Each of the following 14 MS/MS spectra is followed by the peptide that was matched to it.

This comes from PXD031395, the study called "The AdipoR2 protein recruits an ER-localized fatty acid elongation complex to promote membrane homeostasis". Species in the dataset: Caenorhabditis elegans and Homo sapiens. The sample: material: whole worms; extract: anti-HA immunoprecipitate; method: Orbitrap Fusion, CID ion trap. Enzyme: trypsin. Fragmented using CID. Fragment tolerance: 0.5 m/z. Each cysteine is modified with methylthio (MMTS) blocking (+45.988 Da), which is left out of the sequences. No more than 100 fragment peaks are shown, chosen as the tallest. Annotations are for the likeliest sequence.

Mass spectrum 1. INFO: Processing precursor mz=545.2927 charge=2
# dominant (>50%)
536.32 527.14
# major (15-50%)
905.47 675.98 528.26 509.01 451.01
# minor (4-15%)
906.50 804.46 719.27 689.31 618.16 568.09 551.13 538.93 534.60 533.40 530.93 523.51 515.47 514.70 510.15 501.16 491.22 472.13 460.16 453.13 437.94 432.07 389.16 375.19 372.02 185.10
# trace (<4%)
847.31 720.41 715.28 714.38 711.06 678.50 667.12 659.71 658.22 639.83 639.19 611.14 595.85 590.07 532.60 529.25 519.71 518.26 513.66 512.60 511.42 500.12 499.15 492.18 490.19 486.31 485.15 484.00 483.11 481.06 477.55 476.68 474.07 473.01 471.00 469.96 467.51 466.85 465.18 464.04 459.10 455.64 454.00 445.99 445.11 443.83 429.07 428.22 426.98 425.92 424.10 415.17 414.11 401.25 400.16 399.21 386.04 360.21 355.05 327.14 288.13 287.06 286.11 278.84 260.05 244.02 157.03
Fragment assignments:
y2 +IK: 260.05
y3 +D: 375.19
y4 +G: 432.07
y6 +SV: 618.16
y7 +A: 689.31
y9 +TD: 905.47
y9(2+): 453.13
b2 +AI: 185.10
b3 +T: 286.11
b4 +D: 401.25
b5 +A: 472.13
b7 +SV: 658.22
b8 +G: 715.28
a2: 157.03
parent-H2O(2+): 536.32
y9 13C: 906.50
Possible sequences: {"AITDASVGDIK": "very high, 99%"}
Backbone bonds with an ion: 7 of 10
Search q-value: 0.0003
Measured neutral mass: 1088.571 Da
Stretches of unproven order: A1-I2, S6-V7, I10-K11

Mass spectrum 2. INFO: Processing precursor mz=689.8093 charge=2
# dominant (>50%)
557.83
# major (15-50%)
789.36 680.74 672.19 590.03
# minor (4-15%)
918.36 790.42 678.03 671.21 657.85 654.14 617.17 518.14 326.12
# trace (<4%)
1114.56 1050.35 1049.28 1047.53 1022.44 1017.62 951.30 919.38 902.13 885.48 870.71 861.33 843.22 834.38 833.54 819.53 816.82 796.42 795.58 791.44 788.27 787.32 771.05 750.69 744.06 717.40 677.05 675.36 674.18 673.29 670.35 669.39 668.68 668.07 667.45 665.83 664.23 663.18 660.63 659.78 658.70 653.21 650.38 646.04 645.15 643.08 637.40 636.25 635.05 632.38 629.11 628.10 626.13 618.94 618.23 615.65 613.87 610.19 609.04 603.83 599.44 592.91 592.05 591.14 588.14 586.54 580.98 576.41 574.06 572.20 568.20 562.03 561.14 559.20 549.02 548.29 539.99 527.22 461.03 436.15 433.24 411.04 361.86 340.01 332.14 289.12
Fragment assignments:
y8: 789.36
y9 +E: 918.36
y11(2+) +PV: 557.83
y12(2+) +C: 632.38
b3 +DCP: 361.86
b4 +V: 461.03
b5 +E: 590.03
b5-H2O: 572.20
parent-H2O(2+): 680.74
b5 13C: 591.14
y8 13C: 790.42
y9 13C: 919.38
Possible sequences: {"DCPVEPNAAFAAK": "very high, 99%"}
Backbone bonds with an ion: 5 of 12
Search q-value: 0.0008
Measured neutral mass: 1377.604 Da
Stretches of unproven order: P6-K13

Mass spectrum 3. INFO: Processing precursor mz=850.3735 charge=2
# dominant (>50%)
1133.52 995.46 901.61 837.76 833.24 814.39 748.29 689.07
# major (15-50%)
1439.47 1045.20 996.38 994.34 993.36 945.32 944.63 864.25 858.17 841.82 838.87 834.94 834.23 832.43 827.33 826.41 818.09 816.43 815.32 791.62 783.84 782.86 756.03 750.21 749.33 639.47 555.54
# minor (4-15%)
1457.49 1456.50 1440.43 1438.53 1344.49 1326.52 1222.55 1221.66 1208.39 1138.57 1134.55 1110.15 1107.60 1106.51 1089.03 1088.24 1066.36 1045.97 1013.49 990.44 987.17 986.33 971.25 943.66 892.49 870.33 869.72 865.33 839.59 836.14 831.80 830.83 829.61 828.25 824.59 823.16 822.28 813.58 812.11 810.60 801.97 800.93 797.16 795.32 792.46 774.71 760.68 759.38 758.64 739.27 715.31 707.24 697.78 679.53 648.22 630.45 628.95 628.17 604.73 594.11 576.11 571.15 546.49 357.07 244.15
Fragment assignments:
y2 +PK: 244.15
y3 +I: 357.07
y5 +LT: 571.15
y6 +G: 628.17
y7 +S: 715.31
y8 +C: 864.25
y9 +E: 993.36
y10 +I: 1106.51
y11 +D: 1221.66
b5: 594.11
b6 +I: 707.24
b13: 1456.50
b5-H2O: 576.11
b6-H2O: 689.07
b13-H2O: 1438.53
parent-H2O(2+): 841.82
y8 13C: 865.33
y9 13C: 994.34
y11 13C: 1222.55
Possible sequences: {"ICSEDIECSGLTIPK": "high, 90%"}
Backbone bonds with an ion: 9 of 14
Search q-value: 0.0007
Measured neutral mass: 1698.732 Da
Stretches of unproven order: I1-E4, L11-T12, P14-K15

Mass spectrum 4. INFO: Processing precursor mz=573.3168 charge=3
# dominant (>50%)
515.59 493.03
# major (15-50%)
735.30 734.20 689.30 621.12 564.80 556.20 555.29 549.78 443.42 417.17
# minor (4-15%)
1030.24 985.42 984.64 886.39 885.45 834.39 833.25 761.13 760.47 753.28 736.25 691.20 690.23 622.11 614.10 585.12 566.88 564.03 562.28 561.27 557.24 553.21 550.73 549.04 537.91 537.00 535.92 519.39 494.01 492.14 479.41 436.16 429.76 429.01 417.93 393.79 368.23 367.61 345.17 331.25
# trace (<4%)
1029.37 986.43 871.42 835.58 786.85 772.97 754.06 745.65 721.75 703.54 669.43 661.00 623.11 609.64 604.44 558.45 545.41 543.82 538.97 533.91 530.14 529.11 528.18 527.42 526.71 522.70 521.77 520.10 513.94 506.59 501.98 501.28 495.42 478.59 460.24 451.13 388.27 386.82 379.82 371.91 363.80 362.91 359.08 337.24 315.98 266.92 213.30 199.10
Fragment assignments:
y4: 492.14
y5 +E: 621.12
y6 +I: 734.20
y6(2+): 367.61
y7 +V: 833.25
y7(2+): 417.17
y9 +PV: 1029.37
y9(2+): 515.59
b6: 689.30
b7(2+) +P: 393.79
b8 +V: 885.45
b8(2+): 443.42
b9(2+) +V: 493.03
b10(2+) +I: 549.78
b13(2+) +EES: 721.75
y5 13C: 622.11
b6 13C: 690.23
b8 13C: 886.39
Possible sequences: {"LPEHVIPVVIEESEK": "very high, 99%"}
Backbone bonds with an ion: 7 of 14
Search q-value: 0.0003
Measured neutral mass: 1716.929 Da
Stretches of unproven order: L1-I6, E12-S13, E14-K15

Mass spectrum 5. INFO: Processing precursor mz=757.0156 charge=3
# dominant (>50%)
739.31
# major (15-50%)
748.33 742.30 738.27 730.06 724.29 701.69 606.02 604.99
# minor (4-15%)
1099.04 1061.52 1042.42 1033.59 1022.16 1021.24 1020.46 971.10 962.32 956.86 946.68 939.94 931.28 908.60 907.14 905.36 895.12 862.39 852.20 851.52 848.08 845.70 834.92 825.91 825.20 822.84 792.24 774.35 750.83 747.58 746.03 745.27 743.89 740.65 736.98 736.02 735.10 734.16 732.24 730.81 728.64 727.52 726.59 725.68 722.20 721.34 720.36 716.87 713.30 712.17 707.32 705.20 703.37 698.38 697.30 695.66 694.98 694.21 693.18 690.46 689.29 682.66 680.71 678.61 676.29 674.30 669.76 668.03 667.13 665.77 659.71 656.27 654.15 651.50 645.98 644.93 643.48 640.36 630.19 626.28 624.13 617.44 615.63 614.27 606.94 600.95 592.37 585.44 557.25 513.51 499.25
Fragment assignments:
y6: 693.18
b13(2+): 739.31
y6 13C: 694.21
Possible sequences: {"LIIDQSDNDDNSM[Oxidation]VM[Oxidation]LSQAK": "high, 90%"}
Backbone bonds with an ion: 2 of 19
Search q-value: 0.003
Measured neutral mass: 2268.025 Da
Stretches of unproven order: L1-M13, M15-K20

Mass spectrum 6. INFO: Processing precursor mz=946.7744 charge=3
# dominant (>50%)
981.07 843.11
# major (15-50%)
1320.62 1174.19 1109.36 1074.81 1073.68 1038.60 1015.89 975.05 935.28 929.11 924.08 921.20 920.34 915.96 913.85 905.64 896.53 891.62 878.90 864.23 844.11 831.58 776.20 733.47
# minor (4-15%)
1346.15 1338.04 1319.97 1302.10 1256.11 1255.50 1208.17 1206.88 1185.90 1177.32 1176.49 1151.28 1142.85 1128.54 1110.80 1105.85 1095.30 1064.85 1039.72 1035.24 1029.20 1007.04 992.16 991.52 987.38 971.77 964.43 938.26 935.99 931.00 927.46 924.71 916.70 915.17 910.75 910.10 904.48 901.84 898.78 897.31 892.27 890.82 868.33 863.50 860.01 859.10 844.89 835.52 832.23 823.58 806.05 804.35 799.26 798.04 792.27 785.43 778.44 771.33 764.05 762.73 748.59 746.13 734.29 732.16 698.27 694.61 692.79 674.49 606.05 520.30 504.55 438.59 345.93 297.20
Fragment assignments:
y8: 792.27
y9 +Q: 920.34
y10 +A: 991.52
y12 +AN: 1176.49
y15(2+) +ANE: 746.13
y19(2+): 981.07
y20(2+) +D: 1038.60
y23(2+) +EAA: 1174.19
y24(2+) +Y: 1255.50
y25(2+) +E: 1319.97
b17(2+): 924.71
b20(2+) +AQV: 1073.68
b25-H2O(2+): 1302.10
Possible sequences: {"QAEYEAADARDQANEANAQVSSLTSAK": "very high, 99%"}
Backbone bonds with an ion: 11 of 26
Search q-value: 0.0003
Measured neutral mass: 2837.301 Da
Stretches of unproven order: Q1-A2, E5-A7, A9-Q12, A13-E15, A16-N17, S21-K27

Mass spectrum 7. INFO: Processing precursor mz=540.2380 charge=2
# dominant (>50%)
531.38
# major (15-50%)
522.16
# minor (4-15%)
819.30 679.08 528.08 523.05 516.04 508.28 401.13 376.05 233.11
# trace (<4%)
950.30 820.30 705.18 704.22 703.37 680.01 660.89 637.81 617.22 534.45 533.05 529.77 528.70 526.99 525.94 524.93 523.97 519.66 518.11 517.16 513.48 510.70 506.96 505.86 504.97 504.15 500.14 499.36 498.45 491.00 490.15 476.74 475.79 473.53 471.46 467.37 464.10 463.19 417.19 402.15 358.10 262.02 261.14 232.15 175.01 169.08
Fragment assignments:
y3 +PER: 401.13
y4 +D: 516.04
y5 +T: 617.22
y6 +S: 704.22
y7 +D: 819.30
b2 +M[Oxidation]I: 261.14
b3 +D: 376.05
b6 +STD: 679.08
a2: 233.11
parent-H2O(2+): 531.38
y3 13C: 402.15
b6 13C: 680.01
y6 13C: 705.18
y7 13C: 820.30
Possible sequences: {"M[Oxidation]IDSTDPER": "very high, 99%"}
Backbone bonds with an ion: 5 of 8
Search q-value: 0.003
Measured neutral mass: 1078.461 Da
Stretches of unproven order: M1-I2, P7-R9

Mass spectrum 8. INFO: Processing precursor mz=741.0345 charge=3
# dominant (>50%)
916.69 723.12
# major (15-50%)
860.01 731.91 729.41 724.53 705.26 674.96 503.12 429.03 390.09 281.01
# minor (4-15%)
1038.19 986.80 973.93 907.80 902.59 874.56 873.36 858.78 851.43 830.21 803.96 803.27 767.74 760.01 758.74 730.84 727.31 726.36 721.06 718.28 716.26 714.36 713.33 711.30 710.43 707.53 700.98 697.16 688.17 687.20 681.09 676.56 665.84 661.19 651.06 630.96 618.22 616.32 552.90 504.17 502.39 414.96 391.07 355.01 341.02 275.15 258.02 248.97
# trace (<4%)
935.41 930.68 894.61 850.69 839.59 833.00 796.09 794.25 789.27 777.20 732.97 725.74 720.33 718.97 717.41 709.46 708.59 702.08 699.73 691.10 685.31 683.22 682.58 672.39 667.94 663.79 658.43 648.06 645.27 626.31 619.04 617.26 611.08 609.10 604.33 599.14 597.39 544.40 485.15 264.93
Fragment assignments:
y3 +DQK: 390.09
y4 +I: 503.12
y5 +L: 616.32
y6 +A: 687.20
y8 +EG: 873.36
y13(2+): 723.12
b7: 777.20
b12(2+): 674.96
b15(2+) +EGA: 803.27
b16(2+) +L: 860.01
b17(2+) +I: 916.69
y7-H2O: 726.36
b12-H2O(2+): 665.84
b18(2+) or y18(2+): 973.93
b19(2+) or y19-H2O(2+): 1038.19
y3 13C: 391.07
y4 13C: 504.17
y5 13C: 617.26
y6 13C: 688.17
Possible sequences: {"KM[Oxidation]GDTVEESELIEGALIDQK": "very high, 99%"}
Backbone bonds with an ion: 6 of 19
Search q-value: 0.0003
Measured neutral mass: 2220.082 Da
Stretches of unproven order: K1-E7, E8-I12, E13-G14, D18-K20

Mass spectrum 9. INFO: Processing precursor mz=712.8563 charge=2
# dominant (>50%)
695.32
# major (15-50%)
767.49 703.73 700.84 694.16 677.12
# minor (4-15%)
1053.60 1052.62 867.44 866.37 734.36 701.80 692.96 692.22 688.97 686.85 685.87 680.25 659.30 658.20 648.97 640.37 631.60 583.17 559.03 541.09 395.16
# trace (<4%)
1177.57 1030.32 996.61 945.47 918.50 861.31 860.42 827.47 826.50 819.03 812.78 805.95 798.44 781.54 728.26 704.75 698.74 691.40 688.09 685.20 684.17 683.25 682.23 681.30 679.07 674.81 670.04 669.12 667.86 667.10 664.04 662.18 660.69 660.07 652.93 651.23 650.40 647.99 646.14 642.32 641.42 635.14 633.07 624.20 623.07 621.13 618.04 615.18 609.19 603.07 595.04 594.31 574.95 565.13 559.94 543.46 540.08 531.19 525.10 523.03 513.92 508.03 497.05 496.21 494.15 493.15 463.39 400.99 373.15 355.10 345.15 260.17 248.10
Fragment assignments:
y2 +TK: 248.10
y3 +F: 395.16
y6 +DGI: 680.25
y7 +S: 767.49
y8 +V: 866.37
y9 +W: 1052.62
b4: 373.15
b6 +WV: 658.20
b8 +SD: 860.42
b10 +GI: 1030.32
y6-H2O: 662.18
b5-H2O: 541.09
a4: 345.15
a5: 531.19
parent-H2O(2+): 703.73
y6 13C: 681.30
y8 13C: 867.44
y9 13C: 1053.60
Possible sequences: {"SGDIWVSDGIFTK": "very high, 99%"}
Backbone bonds with an ion: 7 of 12
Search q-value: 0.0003
Measured neutral mass: 1423.698 Da
Stretches of unproven order: S1-I4, G9-I10, T12-K13

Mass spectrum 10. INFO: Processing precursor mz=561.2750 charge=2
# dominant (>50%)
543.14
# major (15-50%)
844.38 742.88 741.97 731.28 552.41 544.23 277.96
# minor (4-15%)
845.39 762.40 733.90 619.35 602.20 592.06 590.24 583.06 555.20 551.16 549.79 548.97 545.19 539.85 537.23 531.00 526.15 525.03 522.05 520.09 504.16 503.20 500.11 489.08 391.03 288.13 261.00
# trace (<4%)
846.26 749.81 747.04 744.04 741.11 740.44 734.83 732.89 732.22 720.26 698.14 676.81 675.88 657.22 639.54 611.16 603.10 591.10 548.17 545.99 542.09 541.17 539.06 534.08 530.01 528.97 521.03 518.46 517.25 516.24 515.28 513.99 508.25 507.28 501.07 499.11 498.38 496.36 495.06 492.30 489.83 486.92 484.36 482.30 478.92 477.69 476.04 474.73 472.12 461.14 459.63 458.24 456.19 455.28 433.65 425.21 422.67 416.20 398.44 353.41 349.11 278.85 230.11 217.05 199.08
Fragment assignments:
y2 +IR: 288.13
y3 +Q: 416.20
y4 +S: 503.20
y5 +V: 602.20
y6 +E: 731.28
y7 +I: 844.38
b2 +CQ: 277.96
b3 +I: 391.03
b4 +E: 520.09
b2-NH3: 261.00
parent-H2O(2+): 552.41
y4 13C: 504.16
b4 13C: 521.03
y5 13C: 603.10
y6 13C: 732.22
y7 13C: 845.39
Possible sequences: {"CQIEVSQIR": "very high, 99%"}
Backbone bonds with an ion: 6 of 8
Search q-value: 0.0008
Measured neutral mass: 1120.535 Da
Stretches of unproven order: C1-Q2, I8-R9

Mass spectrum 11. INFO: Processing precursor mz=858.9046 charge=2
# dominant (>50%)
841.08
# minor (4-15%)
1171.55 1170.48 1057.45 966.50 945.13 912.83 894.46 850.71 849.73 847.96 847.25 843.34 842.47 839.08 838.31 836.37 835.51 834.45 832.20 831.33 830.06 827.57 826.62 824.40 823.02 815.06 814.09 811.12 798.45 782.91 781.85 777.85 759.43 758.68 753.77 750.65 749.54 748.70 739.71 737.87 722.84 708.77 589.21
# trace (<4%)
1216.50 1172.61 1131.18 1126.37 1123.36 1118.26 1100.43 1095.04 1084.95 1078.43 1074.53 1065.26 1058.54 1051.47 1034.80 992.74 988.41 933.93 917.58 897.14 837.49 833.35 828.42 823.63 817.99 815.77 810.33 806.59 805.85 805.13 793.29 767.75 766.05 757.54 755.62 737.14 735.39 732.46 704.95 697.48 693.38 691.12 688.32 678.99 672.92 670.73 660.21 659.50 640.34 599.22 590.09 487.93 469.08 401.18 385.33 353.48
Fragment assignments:
y7: 894.46
y8 +Y: 1057.45
y9 +L: 1170.48
b4-H2O: 401.18
parent-H2O(2+): 849.73
y8 13C: 1058.54
Possible sequences: {"VTAM[Oxidation]QLYECQLIDK": "high, 90%"}
Backbone bonds with an ion: 3 of 13
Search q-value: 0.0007
Measured neutral mass: 1715.795 Da
Stretches of unproven order: V1-Q5, E8-K14

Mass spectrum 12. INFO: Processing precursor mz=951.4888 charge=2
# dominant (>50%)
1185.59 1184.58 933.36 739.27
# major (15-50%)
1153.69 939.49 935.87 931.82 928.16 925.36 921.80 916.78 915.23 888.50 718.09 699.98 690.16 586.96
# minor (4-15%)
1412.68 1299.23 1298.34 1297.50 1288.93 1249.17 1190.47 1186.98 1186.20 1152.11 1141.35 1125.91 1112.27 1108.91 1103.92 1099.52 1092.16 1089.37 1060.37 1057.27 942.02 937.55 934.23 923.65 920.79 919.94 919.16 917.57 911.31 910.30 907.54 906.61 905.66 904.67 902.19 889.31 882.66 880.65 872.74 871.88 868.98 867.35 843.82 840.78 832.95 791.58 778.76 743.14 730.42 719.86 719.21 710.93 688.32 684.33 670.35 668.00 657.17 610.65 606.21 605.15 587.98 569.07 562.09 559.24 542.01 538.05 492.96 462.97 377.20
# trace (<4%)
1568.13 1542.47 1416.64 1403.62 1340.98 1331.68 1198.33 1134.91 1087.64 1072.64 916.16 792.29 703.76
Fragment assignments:
y10: 1087.64
y11 +P: 1184.58
y13 +DL: 1412.68
b4: 377.20
b6 +LD: 605.15
b7 +L: 718.09
a7: 690.16
b7 13C: 719.21
y11 13C: 1185.59
Possible sequences: {"LGCGLDLPPDSILVQSTK": "very high, 98%"}
Backbone bonds with an ion: 5 of 17
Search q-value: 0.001
Measured neutral mass: 1900.963 Da
Stretches of unproven order: L1-G4, P9-K18

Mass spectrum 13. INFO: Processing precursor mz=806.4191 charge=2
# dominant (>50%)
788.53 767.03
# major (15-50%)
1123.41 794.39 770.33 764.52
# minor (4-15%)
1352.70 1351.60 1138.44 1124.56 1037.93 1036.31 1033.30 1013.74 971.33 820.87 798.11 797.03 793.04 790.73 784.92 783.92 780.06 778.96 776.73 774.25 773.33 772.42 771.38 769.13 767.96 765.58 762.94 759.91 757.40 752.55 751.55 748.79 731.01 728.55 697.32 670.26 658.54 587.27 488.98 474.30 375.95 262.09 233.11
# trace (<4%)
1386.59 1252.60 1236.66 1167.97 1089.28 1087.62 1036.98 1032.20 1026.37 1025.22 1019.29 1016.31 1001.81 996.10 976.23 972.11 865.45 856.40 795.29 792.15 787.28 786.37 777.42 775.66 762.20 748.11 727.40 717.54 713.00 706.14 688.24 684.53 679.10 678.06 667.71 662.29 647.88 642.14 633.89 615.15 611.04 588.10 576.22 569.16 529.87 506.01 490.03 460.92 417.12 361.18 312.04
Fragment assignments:
y2 +DK: 262.09
y3 +V: 361.18
y5 +LL: 587.27
y9: 1036.31
y10 +S: 1123.41
y11 +L: 1236.66
y12 +D: 1351.60
b3 +M[Oxidation]ID: 375.95
b4 +L: 488.98
b5 +S: 576.22
b9: 1025.22
b10 +L: 1138.44
y5-H2O: 569.16
a2: 233.11
parent-H2O(2+): 797.03
b4 13C: 490.03
y10 13C: 1124.56
y12 13C: 1352.70
Possible sequences: {"M[Oxidation]IDLSTNYALLVDK": "very high, 99%"}
Backbone bonds with an ion: 8 of 13
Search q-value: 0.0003
Measured neutral mass: 1610.824 Da
Stretches of unproven order: M1-I2, T6-A9, D13-K14

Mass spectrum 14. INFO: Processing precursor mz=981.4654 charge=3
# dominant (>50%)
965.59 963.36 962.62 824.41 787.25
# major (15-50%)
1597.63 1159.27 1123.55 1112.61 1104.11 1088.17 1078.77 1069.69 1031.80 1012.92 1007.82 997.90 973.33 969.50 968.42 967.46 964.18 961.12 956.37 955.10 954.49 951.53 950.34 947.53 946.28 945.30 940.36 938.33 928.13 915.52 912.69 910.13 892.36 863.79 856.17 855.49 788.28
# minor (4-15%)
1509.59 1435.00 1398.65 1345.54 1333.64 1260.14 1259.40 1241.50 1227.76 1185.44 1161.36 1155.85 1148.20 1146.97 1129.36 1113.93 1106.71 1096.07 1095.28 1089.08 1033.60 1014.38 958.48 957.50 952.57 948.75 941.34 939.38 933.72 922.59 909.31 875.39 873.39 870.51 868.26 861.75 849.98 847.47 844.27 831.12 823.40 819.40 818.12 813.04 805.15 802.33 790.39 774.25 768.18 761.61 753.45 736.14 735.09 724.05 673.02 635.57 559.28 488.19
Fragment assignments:
y4: 488.19
y7 +PSD: 787.25
y9 +GE: 973.33
y11 +AD: 1159.27
y12 +W: 1345.54
y14(2+) +TY: 805.15
y15(2+) +I: 861.75
b8: 768.18
b11 +LNQ: 1123.55
b13 +PI: 1333.64
b15 +TY: 1597.63
b16(2+) +W: 892.36
b17(2+) +A: 928.13
b20-H2O(2+): 1069.69
y10 or y19(2+): 1088.17
y7 13C: 788.28
Possible sequences: {"GTGINPDLLNQPITYWADGEPSDDPTR": "high, 90%"}
Backbone bonds with an ion: 10 of 26
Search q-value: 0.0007
Measured neutral mass: 2941.374 Da
Stretches of unproven order: G1-L8, L9-Q11, T14-Y15, G19-E20, P21-D23, D24-R27